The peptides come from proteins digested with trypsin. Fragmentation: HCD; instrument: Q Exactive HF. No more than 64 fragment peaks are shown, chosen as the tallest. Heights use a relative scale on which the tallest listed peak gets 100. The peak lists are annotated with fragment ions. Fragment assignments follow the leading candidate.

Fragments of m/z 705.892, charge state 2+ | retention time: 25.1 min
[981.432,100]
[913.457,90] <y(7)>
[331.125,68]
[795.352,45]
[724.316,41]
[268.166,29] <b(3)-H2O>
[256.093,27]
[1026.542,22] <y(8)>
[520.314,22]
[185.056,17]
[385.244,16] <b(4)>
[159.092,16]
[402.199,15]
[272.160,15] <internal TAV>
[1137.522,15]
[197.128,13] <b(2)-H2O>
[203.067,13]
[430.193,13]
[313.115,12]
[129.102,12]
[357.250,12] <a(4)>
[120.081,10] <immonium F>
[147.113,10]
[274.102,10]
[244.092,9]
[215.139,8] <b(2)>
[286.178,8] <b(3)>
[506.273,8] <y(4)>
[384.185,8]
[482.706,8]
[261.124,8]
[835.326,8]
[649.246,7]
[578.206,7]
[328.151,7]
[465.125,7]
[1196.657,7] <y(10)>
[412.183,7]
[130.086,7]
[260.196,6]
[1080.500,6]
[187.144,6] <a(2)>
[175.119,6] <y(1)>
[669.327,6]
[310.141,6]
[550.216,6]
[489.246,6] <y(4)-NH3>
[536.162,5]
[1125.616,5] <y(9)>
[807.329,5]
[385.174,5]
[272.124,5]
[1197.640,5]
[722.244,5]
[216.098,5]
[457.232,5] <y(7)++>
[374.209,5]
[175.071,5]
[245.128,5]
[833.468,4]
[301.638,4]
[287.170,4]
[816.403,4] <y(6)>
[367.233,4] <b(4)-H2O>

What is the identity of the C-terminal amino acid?
Arginine (R).

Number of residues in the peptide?
Peptide length = 12 residues.

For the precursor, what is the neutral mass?
1409.769 Da, the result of (m/z minus 1.00728) times 2.

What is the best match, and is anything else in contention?
ITAVLPFYPYAR [high, 99%]

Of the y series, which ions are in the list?
y1, y4, y6, y7, y8, y9 and y10.

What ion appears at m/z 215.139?
m/z 215.139, ion b(2), the first 2 residues (IT), charge 1+.